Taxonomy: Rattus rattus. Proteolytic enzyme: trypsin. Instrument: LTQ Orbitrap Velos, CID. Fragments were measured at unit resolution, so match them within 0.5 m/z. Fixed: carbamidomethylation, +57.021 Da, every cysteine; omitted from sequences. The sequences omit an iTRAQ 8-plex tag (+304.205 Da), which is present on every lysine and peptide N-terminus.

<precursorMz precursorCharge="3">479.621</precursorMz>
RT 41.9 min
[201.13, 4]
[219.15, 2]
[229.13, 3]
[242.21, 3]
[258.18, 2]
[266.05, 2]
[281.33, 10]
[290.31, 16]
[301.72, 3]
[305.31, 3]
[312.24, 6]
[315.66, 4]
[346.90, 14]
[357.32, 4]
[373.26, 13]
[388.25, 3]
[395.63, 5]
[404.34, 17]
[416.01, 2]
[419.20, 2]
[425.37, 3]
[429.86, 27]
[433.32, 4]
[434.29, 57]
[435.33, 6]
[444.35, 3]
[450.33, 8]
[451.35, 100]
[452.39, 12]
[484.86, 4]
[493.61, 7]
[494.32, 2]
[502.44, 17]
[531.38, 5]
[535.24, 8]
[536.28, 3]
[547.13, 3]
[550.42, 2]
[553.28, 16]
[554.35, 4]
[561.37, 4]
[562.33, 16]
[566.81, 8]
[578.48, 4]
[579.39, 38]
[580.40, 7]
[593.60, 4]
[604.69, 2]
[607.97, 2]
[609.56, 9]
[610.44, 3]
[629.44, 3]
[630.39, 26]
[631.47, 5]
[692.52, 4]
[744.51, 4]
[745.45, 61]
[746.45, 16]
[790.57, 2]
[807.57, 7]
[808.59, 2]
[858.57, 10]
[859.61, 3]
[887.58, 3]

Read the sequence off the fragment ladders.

Precursor neutral mass is 1435.841 Da (m/z 479.621, charge state 3+).

y fragments, read from the C-terminus, starting with one water and one proton (19.018):
y1 451.35: +432.33 = K(+304.21)
y2 579.39: +128.04 = Q
y3 692.52: +113.13 = L/I
y4 807.57: +115.05 = D
The last y ion falls 629.28 short of MH+, which corresponds to an open gap

b series, N-terminal residue first, counted from a proton (1.007):
b1 434.29: +433.28 = E with the terminal +304.21
b2 531.38: +97.09 = P
b3 630.39: +99.01 = V
b4 745.45: +115.06 = D
b5 858.57: +113.12 = L/I
Subtracting water and the last b ion from MH+: 560.27 = a gap that fits K(+304.21) + Q (order open)

The assignment is EPVDLQK, and calculation gives its mass as 1435.850 Da. The ladders do not distinguish L from I.

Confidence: secure
Fragment ions: 290.31 y2 2+ | 346.90 y3 2+ | 373.26 b4 2+ | 404.34 y4 2+ | 429.86 b5 2+ | 433.32 y1-H2O | 434.29 b1 | 435.33 b1 isotope | 451.35 y1 | 452.39 y1 isotope | 502.44 y6 2+ | 531.38 b2 | 561.37 y2-H2O | 562.33 y2-NH3 | 579.39 y2 | 580.40 y2 isotope | 630.39 b3 | 631.47 b3 isotope | 692.52 y3 | 745.45 b4 | 746.45 b4 isotope | 807.57 y4 | 808.59 y4 isotope | 858.57 b5 | 859.61 b5 isotope